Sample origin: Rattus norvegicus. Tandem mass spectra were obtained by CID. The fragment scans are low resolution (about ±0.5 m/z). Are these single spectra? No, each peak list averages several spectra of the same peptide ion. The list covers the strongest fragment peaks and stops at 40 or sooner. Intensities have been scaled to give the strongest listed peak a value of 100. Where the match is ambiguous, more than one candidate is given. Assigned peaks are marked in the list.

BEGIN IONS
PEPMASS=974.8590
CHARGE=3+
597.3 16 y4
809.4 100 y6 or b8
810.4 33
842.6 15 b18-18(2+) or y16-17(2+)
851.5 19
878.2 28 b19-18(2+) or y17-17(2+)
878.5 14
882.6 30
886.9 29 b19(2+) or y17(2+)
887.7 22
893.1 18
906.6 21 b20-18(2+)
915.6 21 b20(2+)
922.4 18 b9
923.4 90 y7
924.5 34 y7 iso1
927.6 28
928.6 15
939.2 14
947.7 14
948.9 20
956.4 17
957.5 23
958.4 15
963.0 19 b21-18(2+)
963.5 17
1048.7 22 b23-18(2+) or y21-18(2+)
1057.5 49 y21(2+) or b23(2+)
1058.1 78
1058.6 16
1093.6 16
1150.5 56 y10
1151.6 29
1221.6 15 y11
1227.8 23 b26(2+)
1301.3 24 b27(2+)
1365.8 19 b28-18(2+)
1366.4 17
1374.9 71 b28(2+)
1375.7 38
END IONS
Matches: {"YPHLVAGALAASAPVIAVAGLGNPDQFFR": "very likely"}
Monoisotopic mass: 2921.5552 Da
Explained intensity: 58%
Bond coverage: 9 of 28